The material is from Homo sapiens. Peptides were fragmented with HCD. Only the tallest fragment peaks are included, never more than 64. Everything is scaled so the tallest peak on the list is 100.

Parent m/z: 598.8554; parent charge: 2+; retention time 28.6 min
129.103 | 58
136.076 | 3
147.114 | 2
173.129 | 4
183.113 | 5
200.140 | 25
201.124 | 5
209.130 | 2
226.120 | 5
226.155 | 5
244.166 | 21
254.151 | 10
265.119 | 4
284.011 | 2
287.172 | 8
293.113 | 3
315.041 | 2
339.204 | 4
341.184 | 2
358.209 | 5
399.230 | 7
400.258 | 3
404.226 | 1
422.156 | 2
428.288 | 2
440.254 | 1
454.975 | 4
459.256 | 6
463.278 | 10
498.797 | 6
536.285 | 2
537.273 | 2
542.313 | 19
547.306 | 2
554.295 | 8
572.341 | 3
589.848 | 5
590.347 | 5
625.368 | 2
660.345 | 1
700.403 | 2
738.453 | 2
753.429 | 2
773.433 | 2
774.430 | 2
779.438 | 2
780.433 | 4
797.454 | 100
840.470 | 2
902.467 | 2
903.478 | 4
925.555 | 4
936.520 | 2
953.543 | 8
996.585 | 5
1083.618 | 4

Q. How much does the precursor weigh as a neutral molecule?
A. Neutral mass = 2 × (m/z − 1.00728) = 1195.696 Da.

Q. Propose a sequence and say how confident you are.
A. ISAKPQITNPK
Confidence in the match: 0.99

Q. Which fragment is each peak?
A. 147.114 -> y(1) +K | 244.166 -> y(2) +P | 358.209 -> y(3) +N | 459.256 -> y(4) +T | 572.341 -> y(5) +I | 700.403 -> y(6) +Q | 797.454 -> y(7) +P | 399.230 -> y(7)++ | 925.555 -> y(8) +K | 463.278 -> y(8)++ | 996.585 -> y(9) +A | 498.797 -> y(9)++ | 1083.618 -> y(10) +S | 542.313 -> y(10)++ | 201.124 -> b(2) +IS | 400.258 -> b(4) +AK | 625.368 -> b(6) +PQ | 738.453 -> b(7) +I | 953.543 -> b(9) +TN | 129.103 -> y(1)-H2O | 226.155 -> y(2)-H2O | 341.184 -> y(3)-NH3 | 779.438 -> y(7)-H2O | 780.433 -> y(7)-NH3 | 183.113 -> b(2)-H2O | 254.151 -> b(3)-H2O | 936.520 -> b(9)-NH3 | 173.129 -> a(2) | 589.848 -> prec-H2O++ | 590.347 -> prec-NH3++ | 200.140 -> int(AK) | 226.120 -> int(PQ) | 287.172 -> int(SAK) | 339.204 -> int(PQI) | 440.254 -> int(PQIT) | 554.295 -> int(PQITN)